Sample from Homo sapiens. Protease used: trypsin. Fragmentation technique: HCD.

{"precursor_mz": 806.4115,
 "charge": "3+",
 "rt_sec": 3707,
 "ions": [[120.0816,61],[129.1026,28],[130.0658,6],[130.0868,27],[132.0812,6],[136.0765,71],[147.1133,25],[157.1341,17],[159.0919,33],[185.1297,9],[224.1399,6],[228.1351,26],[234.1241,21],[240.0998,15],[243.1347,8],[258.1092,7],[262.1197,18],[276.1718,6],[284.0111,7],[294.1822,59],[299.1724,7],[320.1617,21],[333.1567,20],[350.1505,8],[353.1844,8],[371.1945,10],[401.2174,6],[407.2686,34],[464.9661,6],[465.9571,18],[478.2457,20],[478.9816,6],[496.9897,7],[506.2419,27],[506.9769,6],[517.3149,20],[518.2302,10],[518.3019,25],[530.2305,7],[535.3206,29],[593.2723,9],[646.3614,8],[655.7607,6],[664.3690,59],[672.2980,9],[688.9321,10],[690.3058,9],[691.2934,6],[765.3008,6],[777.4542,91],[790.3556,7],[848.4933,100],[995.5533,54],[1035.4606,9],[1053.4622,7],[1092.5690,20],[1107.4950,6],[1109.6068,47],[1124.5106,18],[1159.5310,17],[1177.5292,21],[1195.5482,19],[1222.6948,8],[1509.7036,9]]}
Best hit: VGYWSGGTSTGAAINFALEQLFK
Match probability: 0.99
Species: Homo sapiens | Residues whose order the peaks leave open: V1-Y3, G6-G11
Assigned peaks:
m/z 120.0816: imm(F)
m/z 129.1026: a2
m/z 130.0868: y1-NH3
m/z 136.0765: imm(Y)
m/z 147.1133: y1
m/z 157.1341: internal AI-CO
m/z 159.0919: imm(W)
m/z 185.1297: internal AI
m/z 228.1351: internal IN
m/z 234.1241: internal NF-CO
m/z 240.0998: internal EQ-H2O
m/z 243.1347: internal LE
m/z 258.1092: internal EQ
m/z 262.1197: internal NF
m/z 276.1718: y2-H2O
m/z 294.1822: y2
m/z 299.1724: internal AIN
m/z 320.1617: b3
m/z 333.1567: internal NFA
m/z 350.1505: internal YW
m/z 353.1844: internal LEQ-H2O
m/z 371.1945: internal LEQ
m/z 407.2686: y3
m/z 478.2457: a4
m/z 506.2419: b4
m/z 517.3149: y4-H2O
m/z 518.3019: y4-NH3
m/z 535.3206: y4
m/z 593.2723: b5
m/z 646.3614: y5-H2O
m/z 664.3690: y5
m/z 777.4542: y6
m/z 790.3556: b8-H2O
m/z 848.4933: y7
m/z 995.5533: y8
m/z 1035.4606: b11-H2O
m/z 1053.4622: b11
m/z 1092.5690: y9-NH3
m/z 1109.6068: y9
m/z 1124.5106: b12
m/z 1177.5292: b13-H2O
m/z 1195.5482: b13
m/z 1222.6948: y10